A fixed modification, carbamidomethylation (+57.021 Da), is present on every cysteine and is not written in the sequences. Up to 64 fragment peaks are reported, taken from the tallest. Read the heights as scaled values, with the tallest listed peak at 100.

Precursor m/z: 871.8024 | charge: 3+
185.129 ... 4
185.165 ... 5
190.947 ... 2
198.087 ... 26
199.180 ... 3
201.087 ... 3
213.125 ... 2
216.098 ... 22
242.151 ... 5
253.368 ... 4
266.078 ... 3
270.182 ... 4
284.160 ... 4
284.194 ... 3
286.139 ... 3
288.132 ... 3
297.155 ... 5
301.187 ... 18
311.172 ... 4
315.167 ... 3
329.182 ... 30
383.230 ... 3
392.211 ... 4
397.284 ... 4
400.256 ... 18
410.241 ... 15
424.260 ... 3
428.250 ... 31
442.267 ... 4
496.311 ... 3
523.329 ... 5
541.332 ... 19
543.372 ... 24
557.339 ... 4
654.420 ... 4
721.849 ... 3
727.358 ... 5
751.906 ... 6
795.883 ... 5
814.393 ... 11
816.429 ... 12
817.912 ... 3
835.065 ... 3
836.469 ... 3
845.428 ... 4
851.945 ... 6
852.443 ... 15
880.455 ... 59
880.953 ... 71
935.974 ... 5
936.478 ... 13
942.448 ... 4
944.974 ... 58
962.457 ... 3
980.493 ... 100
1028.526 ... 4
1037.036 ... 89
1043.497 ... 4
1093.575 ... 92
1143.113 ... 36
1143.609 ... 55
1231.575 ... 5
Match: GSALVILAEGAEEMEAVITADVLRR (secure)
Mods: none
Monoisotopic mass: 2612.3844 Da
Precursor mass error: +0.4 ppm
Bond coverage: 12 of 24
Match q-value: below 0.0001
Protein match: DJ-1/PfpI domain-containing protein (NEMVEDRAFT_v1g190290, A7SJ12)
Precursor neutral mass: 2612.385 Da
Residues whose order the peaks leave open: G1-A3, E13-E15, A16-D21, V22-R25
Marked peaks:
- y4, 543.372
- y10++, 557.339
- y13++, 751.906
- y14++, 816.429
- y15++, 851.945
- y16++, 880.455
- y17++, 944.974
- y18++, 980.493
- y19++, 1037.036
- y20++, 1093.575
- y21++, 1143.113
- b3, 216.098
- b4, 329.182
- b5, 428.250
- b6, 541.332
- b7, 654.420
- y17-H2O++, 935.974
- y19-NH3++, 1028.526
- b3-H2O, 198.087
- b4-H2O, 311.172
- b5-H2O, 410.241
- b6-H2O, 523.329
- a4, 301.187
- a5, 400.256
- internal-AL, 185.129
- internal-AE, 201.087
- internal-ADV, 286.139
- internal-ALVI, 397.284
- y16++ 13C, 880.953
- y21++ 13C, 1143.609

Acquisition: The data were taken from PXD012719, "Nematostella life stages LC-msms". Sample source (organism): Nematostella vectensis. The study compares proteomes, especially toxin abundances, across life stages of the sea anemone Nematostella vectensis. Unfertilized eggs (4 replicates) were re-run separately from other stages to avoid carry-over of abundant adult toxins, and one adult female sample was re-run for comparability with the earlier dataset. Proteins were digested with trypsin. Which instrument and fragmentation? Q Exactive and HCD.